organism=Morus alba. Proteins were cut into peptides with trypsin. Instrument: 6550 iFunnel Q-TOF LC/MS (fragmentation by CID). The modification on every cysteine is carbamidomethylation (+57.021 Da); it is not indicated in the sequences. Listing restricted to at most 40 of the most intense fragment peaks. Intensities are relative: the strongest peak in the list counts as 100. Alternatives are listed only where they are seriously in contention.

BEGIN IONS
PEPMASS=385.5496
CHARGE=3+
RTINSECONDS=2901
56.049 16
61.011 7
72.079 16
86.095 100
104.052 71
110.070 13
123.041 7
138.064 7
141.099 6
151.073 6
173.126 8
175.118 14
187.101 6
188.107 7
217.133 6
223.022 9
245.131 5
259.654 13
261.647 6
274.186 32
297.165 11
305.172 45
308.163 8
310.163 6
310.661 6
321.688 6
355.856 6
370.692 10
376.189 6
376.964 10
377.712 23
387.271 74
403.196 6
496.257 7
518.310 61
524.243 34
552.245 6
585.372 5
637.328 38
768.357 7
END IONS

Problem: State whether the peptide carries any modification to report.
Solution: None to report.

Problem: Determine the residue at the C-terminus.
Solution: Arginine [R].

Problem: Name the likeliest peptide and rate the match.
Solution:
* SLHDAIMIVR [99%]

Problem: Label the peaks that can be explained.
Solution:
immonium L/I 86.10
y3 387.27
immonium M 104.05
y4 518.31
b6 637.33
b5 524.24
y2 274.19
immonium V 72.08
y1 175.12
immonium H 110.07
a2 173.13
b6-H2O^2 310.16
int. IM 245.13

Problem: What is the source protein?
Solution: T-complex protein 1 subunit eta (L484_018697, W9S7B2, Morus notabilis), residues 465 to 474.

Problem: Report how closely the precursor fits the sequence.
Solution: The deviation from the calculated m/z of 385.5499 is -0.7 ppm.